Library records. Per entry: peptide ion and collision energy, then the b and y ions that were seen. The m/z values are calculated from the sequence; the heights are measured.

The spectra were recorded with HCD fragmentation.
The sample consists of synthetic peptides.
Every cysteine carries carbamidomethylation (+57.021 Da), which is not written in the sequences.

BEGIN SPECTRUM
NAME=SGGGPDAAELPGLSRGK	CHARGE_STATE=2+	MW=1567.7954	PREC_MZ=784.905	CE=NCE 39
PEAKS
145.061;3 = b(2), 147.113;1 = y(1), 202.082;4 = b(3), 204.134;2 = y(2), 259.104;6 = b(4), 356.156;2 = b(5),
360.235;3 = y(3), 447.267;7 = y(4), 471.183;3 = b(6), 542.221;3 = b(7), 560.352;2 = y(5), 613.258;2 = b(8),
617.373;7 = y(6), 714.426;100 = y(7), 742.300;1 = b(9), 827.510;34 = y(8), 956.552;27 = y(9), 1027.589;30 = y(10),
1098.627;15 = y(11), 1213.654;6 = y(12), 1310.706;4 = y(13)
END SPECTRUM

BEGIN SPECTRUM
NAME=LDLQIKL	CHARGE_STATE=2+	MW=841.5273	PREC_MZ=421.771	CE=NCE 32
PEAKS
132.102;20 = y(1), 229.118;80 = b(2), 260.197;100 = y(2), 307.715;3 = y(5)++, 342.202;13 = b(3), 373.281;45 = y(3),
470.261;29 = b(4), 501.340;21 = y(4), 583.345;3 = b(5), 614.424;46 = y(5), 711.440;9 = b(6), 729.451;71 = y(6)
END SPECTRUM

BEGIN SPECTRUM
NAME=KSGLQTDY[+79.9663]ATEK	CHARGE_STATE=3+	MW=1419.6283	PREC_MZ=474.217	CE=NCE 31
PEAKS
147.113;52 = y(1), 216.134;7 = b(2), 257.653;7 = b(5)++, 273.156;14 = b(3), 276.155;24 = y(2), 377.203;56 = y(3),
386.240;79 = b(4), 403.652;6 = y(6)++, 448.240;54 = y(4), 454.176;16 = y(7)++, 514.298;31 = b(5), 615.346;5 = b(6),
637.769;9 = b(11)++, 691.270;100 = y(5), 730.373;10 = b(7), 806.297;93 = y(6), 907.344;74 = y(7)
END SPECTRUM

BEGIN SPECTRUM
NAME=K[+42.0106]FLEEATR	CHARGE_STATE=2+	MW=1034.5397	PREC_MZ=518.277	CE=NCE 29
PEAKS
175.119;4 = y(1), 276.167;3 = y(2), 318.181;34 = b(2), 347.204;7 = y(3), 431.265;11 = b(3), 476.246;15 = y(4),
560.308;2 = b(4), 605.289;38 = y(5), 689.350;1 = b(5), 718.373;100 = y(6), 865.441;33 = y(7)
END SPECTRUM

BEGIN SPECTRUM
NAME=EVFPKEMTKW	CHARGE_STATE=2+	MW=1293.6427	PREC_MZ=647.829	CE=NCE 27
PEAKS
205.097;35 = y(1), 229.118;63 = b(2), 333.192;13 = y(2), 376.187;11 = b(3), 411.713;6 = y(6)++, 460.239;30 = y(7)++,
533.773;67 = y(8)++, 545.784;11 = b(9)++, 565.280;7 = y(4), 583.307;12 = y(9)++, 694.323;11 = y(5), 822.418;11 = y(6),
861.417;6 = b(7), 919.471;100 = y(7), 962.465;14 = b(8), 1066.539;33 = y(8), 1090.560;16 = b(9)
END SPECTRUM

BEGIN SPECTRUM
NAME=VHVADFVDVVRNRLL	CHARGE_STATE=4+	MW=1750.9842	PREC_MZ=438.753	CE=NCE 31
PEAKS
132.102;2 = y(1), 237.135;13 = b(2), 336.203;8 = b(3), 385.753;4 = y(6)++, 407.240;3 = b(4), 435.288;18 = y(7)++,
492.801;100 = y(8)++, 515.330;1 = y(4), 522.267;17 = b(5), 542.335;28 = y(9)++, 615.870;5 = y(10)++, 669.336;16 = b(6)
END SPECTRUM